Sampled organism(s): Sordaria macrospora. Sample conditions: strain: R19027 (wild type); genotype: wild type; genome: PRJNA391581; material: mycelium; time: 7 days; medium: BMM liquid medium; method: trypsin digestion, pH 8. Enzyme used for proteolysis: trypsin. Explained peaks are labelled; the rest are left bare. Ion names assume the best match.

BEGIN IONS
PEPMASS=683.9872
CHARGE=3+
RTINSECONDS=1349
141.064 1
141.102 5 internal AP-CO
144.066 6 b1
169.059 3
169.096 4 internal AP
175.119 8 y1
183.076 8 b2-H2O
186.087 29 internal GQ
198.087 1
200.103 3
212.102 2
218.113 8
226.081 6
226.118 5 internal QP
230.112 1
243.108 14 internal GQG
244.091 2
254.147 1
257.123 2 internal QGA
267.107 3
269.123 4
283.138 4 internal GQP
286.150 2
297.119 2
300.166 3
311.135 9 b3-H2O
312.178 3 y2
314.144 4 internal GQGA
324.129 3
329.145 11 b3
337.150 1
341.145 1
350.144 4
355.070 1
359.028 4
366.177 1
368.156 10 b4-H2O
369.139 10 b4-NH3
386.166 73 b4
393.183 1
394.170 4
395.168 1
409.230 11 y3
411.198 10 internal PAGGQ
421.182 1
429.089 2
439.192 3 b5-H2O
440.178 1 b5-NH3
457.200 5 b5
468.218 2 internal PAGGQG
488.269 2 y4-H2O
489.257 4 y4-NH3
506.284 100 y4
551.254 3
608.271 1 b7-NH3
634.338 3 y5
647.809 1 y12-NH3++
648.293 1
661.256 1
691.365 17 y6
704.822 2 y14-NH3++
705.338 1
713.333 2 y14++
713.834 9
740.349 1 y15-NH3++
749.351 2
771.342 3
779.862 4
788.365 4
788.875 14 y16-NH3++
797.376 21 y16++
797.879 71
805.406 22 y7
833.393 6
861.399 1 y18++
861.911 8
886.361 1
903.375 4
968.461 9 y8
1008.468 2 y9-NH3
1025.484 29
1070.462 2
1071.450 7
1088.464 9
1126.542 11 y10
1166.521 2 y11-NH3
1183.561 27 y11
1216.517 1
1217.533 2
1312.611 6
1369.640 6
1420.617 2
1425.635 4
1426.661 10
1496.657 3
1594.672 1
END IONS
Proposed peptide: [Acetyl]-TGQGAPAGGQGTGYNGQPPHR
Posterior probability: 99%
Alternatives: none
Modified residues: acetylation on the N-terminus; Molecular formula: C85H128N30O30; Calculated mass: 2048.9413 Da; Protein match: RRM domain-containing protein (SMACR_08294, A0A8S8ZQ09); Protein's organism: Sordaria macrospora